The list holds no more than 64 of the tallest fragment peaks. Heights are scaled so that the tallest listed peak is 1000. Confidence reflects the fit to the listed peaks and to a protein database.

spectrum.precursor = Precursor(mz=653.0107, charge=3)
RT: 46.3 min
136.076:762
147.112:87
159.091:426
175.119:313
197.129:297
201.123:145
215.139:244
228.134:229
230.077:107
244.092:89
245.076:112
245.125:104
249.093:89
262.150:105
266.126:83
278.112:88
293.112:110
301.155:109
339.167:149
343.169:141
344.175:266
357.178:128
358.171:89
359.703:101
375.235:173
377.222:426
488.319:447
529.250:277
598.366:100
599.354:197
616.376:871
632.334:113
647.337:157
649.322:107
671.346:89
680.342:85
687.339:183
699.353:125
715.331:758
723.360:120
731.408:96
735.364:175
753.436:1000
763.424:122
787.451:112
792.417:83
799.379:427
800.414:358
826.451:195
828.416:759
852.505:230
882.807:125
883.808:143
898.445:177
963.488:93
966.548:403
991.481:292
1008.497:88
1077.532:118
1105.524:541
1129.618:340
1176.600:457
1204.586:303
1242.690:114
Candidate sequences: {"RGEWWLYNVHQLLSR": "high, 99%"}
Formula: C91H133N27O22
Monoisotopic mass: 1956.0118 Da
Error: -0.8 ppm
Cleavages seen: 12 of 14
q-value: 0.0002
Observed mass: 1956.010 Da
Interpreted peaks:
imm Y: 136.08
imm W: 159.09
y1: 175.12
int LS: 201.12
y2-NH3: 245.13
y2: 262.15
int HQ: 266.13
int YN: 278.11
b3: 343.17
b5++: 358.17
y3: 375.24
y6++: 377.22
y4: 488.32
b4: 529.25
y5-H2O: 598.37
y5-NH3: 599.35
y5: 616.38
precursor-NH3+++: 647.34
a5: 687.34
b5: 715.33
b11++: 735.36
y6: 753.44
b6: 828.42
y7: 852.51
a7: 963.49
y8: 966.55
b7: 991.48
a8: 1077.53
b8: 1105.52
y9: 1129.62
a9: 1176.60
b9: 1204.59
y10: 1242.69

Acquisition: Organism: Drosophila melanogaster. Larval hemolymph was collected; biotinylated proteins were captured on NeutrAvidin beads, trypsin-digested and desalted on SDB tips. Peptides ran on EASY-nLC 1200 with a C18 nano column and Q Exactive in data-dependent mode, with label-free quantification. Sample conditions: material: larval hemolymph; genotype: fat body Mgat2-V5-TurboID (Golgi-targeted); treatment: wing disc ablation. Proteins were cut into peptides with trypsin. Note that the data were acquired on Q Exactive with HCD fragmentation.